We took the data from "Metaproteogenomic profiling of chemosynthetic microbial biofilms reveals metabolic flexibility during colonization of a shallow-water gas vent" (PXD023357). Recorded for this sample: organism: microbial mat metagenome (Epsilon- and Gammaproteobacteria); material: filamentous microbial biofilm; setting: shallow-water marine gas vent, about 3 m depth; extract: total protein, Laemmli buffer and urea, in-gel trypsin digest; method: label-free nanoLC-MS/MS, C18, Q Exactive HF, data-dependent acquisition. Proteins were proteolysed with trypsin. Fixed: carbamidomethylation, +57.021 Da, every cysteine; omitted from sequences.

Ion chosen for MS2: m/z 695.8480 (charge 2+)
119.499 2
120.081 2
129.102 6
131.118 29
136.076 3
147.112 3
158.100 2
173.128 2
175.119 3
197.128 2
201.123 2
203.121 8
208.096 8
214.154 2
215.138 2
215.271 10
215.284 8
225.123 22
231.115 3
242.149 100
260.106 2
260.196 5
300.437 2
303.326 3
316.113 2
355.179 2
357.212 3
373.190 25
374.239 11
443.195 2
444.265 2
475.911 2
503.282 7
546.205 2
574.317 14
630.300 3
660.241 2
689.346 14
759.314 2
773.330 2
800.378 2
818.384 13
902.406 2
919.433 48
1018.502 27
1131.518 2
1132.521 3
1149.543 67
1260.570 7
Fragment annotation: no ion series assigned
Sequences that fit: no peptide assigned
Observed mass: 1389.681 Da